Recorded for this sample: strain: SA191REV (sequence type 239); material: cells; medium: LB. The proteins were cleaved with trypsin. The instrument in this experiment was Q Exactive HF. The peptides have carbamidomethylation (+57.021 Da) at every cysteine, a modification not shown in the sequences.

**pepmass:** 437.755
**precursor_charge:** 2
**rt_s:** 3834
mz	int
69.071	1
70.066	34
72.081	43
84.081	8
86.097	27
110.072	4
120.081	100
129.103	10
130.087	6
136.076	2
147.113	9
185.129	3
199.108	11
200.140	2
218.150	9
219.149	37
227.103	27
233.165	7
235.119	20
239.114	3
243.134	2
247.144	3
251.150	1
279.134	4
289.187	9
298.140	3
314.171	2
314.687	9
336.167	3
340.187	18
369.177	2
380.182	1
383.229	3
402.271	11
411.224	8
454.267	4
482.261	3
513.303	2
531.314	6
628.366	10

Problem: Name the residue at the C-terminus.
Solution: Lysine, K.

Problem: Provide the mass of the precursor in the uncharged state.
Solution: Computed: 873.495 Da. Method: (m/z − 1.00728) × 2.

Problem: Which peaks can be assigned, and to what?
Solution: 147.113 (y1+); 218.150 (y2+); 289.187 (y3+); 402.271 (y4+); 531.314 (y5+); 628.366 (y6+); 314.687 (y6++); 247.144 (b2+); 129.103 (y1-H2O+); 130.087 (y1-NH3+); 200.140 (y2-H2O+); 513.303 (y5-H2O+); 219.149 (a2+); 185.129 (int(LA)); 199.108 (int(PE-CO)); 227.103 (int(PE)); 243.134 (int(EL)); 314.171 (int(ELA)); 340.187 (int(PEL)); 411.224 (int(PELA)); 482.261 (int(PELAA)); 70.066 (imm P); 72.081 (imm V); 84.081 (imm K-NH3); 86.097 (imm L/I); 120.081 (imm F)

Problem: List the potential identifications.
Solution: VFPELAAK, confident, 99%

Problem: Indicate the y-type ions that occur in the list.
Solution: y1, y2, y3, y4, y5 and y6.

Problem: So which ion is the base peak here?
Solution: That peak, m/z 120.081, is imm F: the immonium ion of phenylalanine.

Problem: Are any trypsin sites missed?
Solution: There are none.